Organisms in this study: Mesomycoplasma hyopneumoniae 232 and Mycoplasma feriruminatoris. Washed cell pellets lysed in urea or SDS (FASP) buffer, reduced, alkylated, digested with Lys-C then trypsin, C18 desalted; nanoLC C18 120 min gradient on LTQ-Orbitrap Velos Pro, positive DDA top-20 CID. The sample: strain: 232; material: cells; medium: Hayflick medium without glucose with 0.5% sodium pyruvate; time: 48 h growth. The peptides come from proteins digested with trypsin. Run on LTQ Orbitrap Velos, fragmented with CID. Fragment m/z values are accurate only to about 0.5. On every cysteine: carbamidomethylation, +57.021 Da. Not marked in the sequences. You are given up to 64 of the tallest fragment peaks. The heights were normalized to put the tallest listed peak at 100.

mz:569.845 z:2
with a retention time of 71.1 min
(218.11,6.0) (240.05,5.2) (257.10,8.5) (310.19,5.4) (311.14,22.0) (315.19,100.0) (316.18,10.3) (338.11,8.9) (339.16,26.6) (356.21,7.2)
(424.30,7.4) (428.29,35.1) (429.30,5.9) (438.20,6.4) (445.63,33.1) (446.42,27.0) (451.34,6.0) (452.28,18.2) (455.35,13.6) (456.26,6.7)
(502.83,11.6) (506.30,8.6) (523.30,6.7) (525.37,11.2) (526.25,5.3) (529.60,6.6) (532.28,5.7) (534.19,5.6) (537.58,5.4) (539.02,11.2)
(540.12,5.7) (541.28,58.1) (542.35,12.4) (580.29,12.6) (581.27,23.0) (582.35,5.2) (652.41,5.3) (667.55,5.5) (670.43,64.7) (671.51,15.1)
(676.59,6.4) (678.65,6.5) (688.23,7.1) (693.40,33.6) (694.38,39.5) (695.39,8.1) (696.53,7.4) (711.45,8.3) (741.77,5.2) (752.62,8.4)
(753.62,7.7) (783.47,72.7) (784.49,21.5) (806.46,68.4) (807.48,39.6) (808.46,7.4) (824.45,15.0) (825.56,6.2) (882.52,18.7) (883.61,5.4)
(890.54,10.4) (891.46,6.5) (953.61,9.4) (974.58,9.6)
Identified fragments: y(2) = 218.11 | b(3)-NH3 = 240.05 | b(3) = 257.10 | y(3) = 315.19 | b(4)-H2O = 338.11 | b(4)-NH3 = 339.16 | b(4) = 356.21 | y(4) = 428.29 | y(4) isotope = 429.30 | b(5)-H2O = 451.34 | b(5)-NH3 = 452.28 | y(10)(2+) = 506.30 | y(5)-H2O = 523.30 | y(5) = 541.28 | y(5) isotope = 542.35 | b(6)-H2O = 580.29 | b(6)-NH3 = 581.27 | b(6)-NH3 isotope = 582.35 | y(6)-H2O = 652.41 | y(6) = 670.43 | y(6) isotope = 671.51 | b(7)-H2O = 693.40 | b(7)-NH3 = 694.38 | b(7)-NH3 isotope = 695.39 | b(7) = 711.45 | y(7) = 783.47 | y(7) isotope = 784.49 | b(8)-H2O = 806.46 | b(8)-H2O isotope = 807.48 | b(8) = 824.45 | b(8) isotope = 825.56 | y(8) = 882.52 | y(8) isotope = 883.61 | y(9) = 953.61 | b(10)-H2O = 974.58
Sequence: QGAVLELIPAK [99%]
PTMs: none; Formula: C52H91N13O15; Calculated monoisotopic mass: 1137.6758 Da; Intensity explained: 74%; Cleavages seen: 9 of 10; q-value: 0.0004; Observed mass: 1137.675 Da; Residues whose order the peaks leave open: A10-K11